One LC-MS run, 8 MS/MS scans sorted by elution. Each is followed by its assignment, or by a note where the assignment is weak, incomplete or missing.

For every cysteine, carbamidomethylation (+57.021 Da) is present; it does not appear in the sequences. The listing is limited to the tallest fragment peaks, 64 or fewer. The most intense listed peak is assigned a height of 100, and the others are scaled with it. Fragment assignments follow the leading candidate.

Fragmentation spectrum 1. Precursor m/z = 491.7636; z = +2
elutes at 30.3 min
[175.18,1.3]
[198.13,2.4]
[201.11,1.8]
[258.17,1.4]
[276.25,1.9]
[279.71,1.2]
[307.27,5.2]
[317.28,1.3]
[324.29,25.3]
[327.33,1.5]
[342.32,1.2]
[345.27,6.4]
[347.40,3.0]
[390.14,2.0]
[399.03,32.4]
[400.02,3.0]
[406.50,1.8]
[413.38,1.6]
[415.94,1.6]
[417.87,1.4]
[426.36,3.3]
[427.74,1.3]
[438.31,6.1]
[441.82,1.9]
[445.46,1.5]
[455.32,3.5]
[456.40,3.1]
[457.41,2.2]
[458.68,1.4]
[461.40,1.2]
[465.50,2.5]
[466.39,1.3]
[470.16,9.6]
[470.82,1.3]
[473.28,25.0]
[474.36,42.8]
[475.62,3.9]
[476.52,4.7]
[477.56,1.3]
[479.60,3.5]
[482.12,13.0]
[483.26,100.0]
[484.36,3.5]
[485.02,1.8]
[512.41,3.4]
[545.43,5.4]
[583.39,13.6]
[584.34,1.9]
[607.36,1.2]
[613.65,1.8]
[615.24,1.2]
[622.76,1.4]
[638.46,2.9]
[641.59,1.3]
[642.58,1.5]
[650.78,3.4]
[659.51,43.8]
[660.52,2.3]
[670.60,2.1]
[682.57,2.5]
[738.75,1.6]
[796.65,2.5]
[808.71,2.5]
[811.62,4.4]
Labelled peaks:
* 345.27 = y3
* 545.43 = y5
* 659.51 = y6
* 796.65 = y7
* 399.03 = y7^2
* 324.29 = b2
* 438.31 = b3
* 638.46 = b5
* 426.36 = y4-18
* 660.52 = y6 isotope
Top candidate: WHNTVGLR (98%)
Molecular formula: C44H67N15O11 | Mass error: -1.8 ppm

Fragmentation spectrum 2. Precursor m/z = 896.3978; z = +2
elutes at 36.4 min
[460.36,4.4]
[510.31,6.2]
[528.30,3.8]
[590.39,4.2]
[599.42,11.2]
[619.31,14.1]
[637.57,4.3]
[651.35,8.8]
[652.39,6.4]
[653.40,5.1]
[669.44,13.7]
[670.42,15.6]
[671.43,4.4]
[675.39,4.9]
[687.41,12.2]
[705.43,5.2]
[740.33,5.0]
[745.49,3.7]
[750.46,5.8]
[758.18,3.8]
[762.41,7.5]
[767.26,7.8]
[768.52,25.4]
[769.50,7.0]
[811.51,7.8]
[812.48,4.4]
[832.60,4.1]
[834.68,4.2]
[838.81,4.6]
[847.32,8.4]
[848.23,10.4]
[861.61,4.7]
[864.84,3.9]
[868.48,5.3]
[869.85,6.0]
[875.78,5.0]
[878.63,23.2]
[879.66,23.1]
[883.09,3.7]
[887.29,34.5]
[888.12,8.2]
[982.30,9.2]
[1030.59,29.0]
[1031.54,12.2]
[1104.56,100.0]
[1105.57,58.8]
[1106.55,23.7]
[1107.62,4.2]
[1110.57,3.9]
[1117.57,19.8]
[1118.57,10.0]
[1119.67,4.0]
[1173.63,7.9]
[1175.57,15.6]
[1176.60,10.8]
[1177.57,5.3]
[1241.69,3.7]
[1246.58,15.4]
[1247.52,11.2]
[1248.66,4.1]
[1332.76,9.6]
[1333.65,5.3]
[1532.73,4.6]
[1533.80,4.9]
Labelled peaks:
* 619.31 = y5
* 832.60 = y7
* 1030.59 = y9
* 1117.57 = y10
* 1332.76 = y12
* 1532.73 = y14
* 460.36 = b4
* 675.39 = b6
* 762.41 = b7
* 1173.63 = b11
* 745.49 = b7-17
* 887.29 = p-18^2
* 1031.54 = y9 isotope
* 1118.57 = y10 isotope
* 1333.65 = y12 isotope
* 1533.80 = y14 isotope
Top candidate: MQAESQSPTNVDLEDK (90%)
Molecular formula: C72H118N20O31S | Mass error: -10.2 ppm

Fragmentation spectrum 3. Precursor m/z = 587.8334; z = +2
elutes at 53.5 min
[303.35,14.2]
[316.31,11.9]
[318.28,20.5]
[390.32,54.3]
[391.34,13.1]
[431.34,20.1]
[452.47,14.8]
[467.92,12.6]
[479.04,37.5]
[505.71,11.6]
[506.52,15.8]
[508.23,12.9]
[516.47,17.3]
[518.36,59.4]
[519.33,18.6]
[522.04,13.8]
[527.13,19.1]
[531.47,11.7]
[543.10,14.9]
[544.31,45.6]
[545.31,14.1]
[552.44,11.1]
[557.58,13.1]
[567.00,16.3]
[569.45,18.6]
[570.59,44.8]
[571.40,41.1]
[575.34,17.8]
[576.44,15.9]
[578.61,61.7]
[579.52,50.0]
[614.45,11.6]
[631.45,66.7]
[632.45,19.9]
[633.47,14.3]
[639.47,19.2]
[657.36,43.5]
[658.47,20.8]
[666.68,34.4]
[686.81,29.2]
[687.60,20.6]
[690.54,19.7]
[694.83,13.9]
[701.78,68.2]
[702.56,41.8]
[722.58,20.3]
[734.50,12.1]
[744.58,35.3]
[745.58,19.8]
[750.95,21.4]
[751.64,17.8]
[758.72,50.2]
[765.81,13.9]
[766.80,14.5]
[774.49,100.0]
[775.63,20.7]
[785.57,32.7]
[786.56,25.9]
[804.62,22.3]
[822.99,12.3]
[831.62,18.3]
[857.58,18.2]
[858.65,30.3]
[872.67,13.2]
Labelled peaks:
* 303.35 = y2
* 390.32 = y3
* 518.36 = y4
* 631.45 = y5
* 316.31 = y5^2
* 744.58 = y6
* 857.58 = y7
* 479.04 = y8^2
* 318.28 = b3
* 431.34 = b4
* 657.36 = b6
* 785.57 = b7
* 872.67 = b8
* 614.45 = y5-17
* 639.47 = b6-18
* 544.31 = b5 or y9^2
* 578.61 = p-18^2
* 391.34 = y3 isotope
* 519.33 = y4 isotope
* 632.45 = y5 isotope
* 658.47 = b6 isotope
* 745.58 = y6 isotope
Top candidate: SMVLLLQSQR (99%)
Molecular formula: C50H91N15O15S | Mass error: -1.5 ppm

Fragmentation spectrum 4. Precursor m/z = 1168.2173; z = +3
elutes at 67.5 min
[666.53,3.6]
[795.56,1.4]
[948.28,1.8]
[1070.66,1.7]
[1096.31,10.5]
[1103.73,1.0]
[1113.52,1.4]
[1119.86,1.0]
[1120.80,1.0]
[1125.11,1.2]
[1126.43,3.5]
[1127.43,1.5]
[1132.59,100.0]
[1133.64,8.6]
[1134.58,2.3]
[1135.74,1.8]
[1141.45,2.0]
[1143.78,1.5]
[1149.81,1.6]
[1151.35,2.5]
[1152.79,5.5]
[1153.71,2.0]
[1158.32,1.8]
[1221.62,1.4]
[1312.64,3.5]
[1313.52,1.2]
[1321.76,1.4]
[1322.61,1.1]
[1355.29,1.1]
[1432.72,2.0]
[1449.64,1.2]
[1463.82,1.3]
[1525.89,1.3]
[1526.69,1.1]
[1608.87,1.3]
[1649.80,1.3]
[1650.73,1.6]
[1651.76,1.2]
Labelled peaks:
* 666.53 = y6
* 1096.31 = y20^2
* 1152.79 = y21^2
* 1312.64 = b12
* 1313.52 = b12 isotope
Top candidate: [Gln->pyro-Glu]-QISIDESENAELPQAPEAENSTEELEPSPPLR (60%); alternatively other (40%)

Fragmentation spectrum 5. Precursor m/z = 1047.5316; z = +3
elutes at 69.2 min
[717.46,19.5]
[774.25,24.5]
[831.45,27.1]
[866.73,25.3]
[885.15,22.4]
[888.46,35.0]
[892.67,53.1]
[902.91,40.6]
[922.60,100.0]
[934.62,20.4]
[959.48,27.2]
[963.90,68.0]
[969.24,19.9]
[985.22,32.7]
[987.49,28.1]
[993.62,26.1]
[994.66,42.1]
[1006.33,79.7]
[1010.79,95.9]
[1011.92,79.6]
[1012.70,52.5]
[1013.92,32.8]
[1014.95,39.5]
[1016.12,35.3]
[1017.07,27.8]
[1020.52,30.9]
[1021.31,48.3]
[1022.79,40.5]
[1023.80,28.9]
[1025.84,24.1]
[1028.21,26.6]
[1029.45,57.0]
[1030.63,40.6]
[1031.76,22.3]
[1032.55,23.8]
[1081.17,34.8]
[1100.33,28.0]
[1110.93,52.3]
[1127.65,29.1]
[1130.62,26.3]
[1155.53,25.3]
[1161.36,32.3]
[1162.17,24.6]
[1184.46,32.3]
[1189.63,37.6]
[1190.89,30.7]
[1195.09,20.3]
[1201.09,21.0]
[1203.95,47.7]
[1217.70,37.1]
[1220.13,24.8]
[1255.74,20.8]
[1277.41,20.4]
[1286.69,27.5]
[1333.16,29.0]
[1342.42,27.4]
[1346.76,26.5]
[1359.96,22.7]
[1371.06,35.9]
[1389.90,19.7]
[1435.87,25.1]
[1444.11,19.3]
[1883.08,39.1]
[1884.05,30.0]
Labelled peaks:
* 717.46 = y7
* 774.25 = y8
* 831.45 = y9
* 888.46 = y10
* 959.48 = y11
* 1130.62 = y14
* 1195.09 = y27^2
* 994.66 = b10
* 892.67 = b18^2
* 1883.08 = b19
* 1006.33 = b21^2
* 1155.53 = b26^2
* 1184.46 = b27^2
* 1342.42 = b31^2
* 1371.06 = b32^2
* 1333.16 = b31-18^2
* 1025.84 = y24^2 or b22-18^2
* 1884.05 = b19 isotope
Top candidate: [Acetyl]-ASDKPGPGLEPQPVALLAVGAGGGAGGGGAMGEPR (90%)
Molecular formula: C134H218N40O45S | Mass error: +0.3 ppm

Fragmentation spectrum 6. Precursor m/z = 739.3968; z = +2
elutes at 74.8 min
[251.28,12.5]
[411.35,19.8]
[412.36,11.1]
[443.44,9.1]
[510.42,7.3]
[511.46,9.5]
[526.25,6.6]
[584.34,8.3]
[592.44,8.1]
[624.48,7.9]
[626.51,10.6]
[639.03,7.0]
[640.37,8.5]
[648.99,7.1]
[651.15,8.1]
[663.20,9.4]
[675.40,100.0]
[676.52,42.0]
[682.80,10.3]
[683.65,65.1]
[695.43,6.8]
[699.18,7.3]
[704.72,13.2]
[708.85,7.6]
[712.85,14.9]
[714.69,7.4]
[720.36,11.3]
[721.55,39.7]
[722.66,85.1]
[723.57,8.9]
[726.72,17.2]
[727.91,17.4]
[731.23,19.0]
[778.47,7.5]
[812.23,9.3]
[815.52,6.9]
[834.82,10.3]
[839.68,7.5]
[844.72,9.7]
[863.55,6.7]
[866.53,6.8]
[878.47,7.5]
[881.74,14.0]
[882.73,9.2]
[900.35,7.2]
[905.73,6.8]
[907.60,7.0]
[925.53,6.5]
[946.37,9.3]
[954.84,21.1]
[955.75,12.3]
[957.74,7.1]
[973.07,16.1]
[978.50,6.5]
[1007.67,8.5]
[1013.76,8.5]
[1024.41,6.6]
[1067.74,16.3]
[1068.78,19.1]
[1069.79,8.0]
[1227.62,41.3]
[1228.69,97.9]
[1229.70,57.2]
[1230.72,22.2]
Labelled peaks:
* 726.72 = y6
* 839.68 = y7
* 954.84 = y8
* 1067.74 = y9
* 1227.62 = y10
* 251.28 = b2
* 411.35 = b3
* 955.75 = y8 isotope
Top candidate: IHCLDILFAFTK (90%)
Molecular formula: C70H108N16O17S | Mass error: -0.6 ppm

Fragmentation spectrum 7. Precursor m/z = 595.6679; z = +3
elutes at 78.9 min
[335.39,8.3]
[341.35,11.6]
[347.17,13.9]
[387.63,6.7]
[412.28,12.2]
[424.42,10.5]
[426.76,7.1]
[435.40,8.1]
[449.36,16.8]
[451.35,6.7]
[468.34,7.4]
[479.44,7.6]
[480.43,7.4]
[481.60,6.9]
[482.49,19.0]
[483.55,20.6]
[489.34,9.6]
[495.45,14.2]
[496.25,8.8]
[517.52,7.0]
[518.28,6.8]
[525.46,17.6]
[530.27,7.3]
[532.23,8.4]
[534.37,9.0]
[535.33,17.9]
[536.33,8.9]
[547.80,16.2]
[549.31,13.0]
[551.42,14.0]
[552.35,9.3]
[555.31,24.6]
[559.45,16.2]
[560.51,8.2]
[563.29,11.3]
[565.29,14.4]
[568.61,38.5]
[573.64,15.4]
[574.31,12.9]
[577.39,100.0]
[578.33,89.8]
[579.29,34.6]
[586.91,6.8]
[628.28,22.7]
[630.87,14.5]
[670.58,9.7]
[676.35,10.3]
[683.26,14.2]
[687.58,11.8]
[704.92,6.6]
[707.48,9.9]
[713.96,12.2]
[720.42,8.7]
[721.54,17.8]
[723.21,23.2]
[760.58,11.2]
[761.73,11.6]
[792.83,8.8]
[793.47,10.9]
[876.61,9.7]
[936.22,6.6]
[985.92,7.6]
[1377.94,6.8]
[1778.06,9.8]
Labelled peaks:
* 534.37 = y5
* 720.42 = y7
* 876.61 = y9
* 495.45 = y10^2
* 630.87 = y13^2
* 687.58 = y14^2
* 723.21 = y15^2
* 341.35 = b4
* 412.28 = b5
* 525.46 = b6
* 683.26 = b8
* 574.31 = y6-17
* 713.96 = y15-18^2
Top candidate: GGILAIASLIGVEGGNSTR (90%)
Molecular formula: C76H133N23O26 | Mass error: +1.5 ppm

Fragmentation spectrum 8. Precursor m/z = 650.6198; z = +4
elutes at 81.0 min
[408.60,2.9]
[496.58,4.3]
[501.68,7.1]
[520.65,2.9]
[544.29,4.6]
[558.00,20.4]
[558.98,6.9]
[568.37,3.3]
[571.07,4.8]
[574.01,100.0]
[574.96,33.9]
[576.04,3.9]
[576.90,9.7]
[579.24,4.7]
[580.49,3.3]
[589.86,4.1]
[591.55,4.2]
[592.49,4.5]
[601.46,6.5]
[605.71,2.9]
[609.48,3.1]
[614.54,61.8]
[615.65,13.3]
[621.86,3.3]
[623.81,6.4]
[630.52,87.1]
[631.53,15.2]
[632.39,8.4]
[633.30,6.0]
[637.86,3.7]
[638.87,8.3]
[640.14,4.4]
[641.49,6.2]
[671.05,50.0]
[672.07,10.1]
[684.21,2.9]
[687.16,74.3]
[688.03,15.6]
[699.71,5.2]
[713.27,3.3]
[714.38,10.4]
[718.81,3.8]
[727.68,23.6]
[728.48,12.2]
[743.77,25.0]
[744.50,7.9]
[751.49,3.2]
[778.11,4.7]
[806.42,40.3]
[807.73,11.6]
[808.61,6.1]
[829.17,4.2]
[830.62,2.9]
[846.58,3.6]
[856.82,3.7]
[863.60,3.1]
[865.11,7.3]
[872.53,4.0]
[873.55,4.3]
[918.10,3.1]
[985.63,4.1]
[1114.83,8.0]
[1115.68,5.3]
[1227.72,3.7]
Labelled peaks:
* 574.01 = y10^2
* 630.52 = y11^2
* 687.16 = y12^2
* 743.77 = y13^2
* 807.73 = y14^2
* 576.90 = y15^3
* 872.53 = b8
* 985.63 = b9
* 558.00 = b10^2
* 1227.72 = b11
* 614.54 = b11^2
* 671.05 = b12^2
* 727.68 = b13^2
Top candidate: AISNSHYVLELLLPNIHLTLPNK (90%)
Molecular formula: C120H195N31O33 | Mass error: -1.3 ppm

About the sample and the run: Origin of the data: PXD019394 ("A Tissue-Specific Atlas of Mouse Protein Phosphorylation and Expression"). The sample was prepared from Mus musculus. Tissue protein extracts separated by SDS-PAGE (65 µg), gel slices digested in-gel with trypsin; phosphopeptides enriched by SCX fractionation and IMAC; LC-MS/MS on LTQ-Velos-Orbitrap. Conditions of this sample: run type: fraction series; material: brain; extract: whole proteome, in-gel tryptic digest; fraction: 2. Enzyme: trypsin. Peptides were fragmented with CID. The fragment scans are low resolution (about ±0.5 m/z).